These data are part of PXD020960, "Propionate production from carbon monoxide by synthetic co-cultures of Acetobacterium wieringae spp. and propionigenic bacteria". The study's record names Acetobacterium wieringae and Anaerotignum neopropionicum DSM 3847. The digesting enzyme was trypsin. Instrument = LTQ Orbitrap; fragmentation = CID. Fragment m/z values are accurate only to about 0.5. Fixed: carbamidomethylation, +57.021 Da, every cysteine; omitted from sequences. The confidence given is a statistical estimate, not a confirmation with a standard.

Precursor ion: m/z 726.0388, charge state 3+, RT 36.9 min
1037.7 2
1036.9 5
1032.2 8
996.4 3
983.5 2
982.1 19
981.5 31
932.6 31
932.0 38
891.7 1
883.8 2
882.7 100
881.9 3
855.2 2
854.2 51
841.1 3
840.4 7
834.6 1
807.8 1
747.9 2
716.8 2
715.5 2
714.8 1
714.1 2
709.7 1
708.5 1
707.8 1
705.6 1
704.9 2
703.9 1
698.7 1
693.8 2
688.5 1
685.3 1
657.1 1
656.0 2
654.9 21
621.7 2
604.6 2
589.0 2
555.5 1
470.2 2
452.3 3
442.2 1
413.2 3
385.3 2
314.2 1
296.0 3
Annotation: 413.2: b4, 452.3: b5-H2O, 589.0: y16+++, 654.9: y18+++, 854.2: y15++, 882.7: y16++, 932.0: y17++, 981.5: y18++, 1032.2: y19++
Best candidate: ITVVGPDIDDAMFEGKDVVR (probable, 90%)
Molecular formula: C95H154N24O32S
Precursor error: +2.9 ppm
Matched intensity: 68%
Neutral mass: 2175.095 Da
Order not shown by the fragments: P6-R20